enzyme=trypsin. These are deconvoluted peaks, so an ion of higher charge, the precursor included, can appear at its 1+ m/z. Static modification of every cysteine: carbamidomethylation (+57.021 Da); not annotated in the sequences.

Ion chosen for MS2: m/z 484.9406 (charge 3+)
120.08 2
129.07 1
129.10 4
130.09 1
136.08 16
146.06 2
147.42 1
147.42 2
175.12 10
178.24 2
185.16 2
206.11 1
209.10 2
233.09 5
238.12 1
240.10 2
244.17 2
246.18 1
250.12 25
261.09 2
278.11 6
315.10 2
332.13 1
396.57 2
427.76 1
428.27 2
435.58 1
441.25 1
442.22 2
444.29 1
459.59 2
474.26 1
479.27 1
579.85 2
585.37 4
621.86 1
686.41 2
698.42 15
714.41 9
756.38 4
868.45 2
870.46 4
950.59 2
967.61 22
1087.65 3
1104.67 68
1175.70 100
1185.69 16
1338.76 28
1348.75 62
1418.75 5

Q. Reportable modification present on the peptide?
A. No, none.

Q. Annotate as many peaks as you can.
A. y1 +R (175.12), y6 (698.42), y7²⁺ +R (427.76), y8 +L (967.61), y9 +H (1104.67), y10 +A (1175.70), y11 +Y (1338.76), b2 +NY (278.11), b2-NH3 (261.09), b3-NH3 (332.13), a2 (250.12), int(AH) (209.10), immonium Y (136.08)

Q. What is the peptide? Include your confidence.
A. NYAHLRPALLER - high

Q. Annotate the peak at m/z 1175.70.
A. For m/z 1175.70, the assignment is y10: the last 10 residues (AHLRPALLER), charge 1+.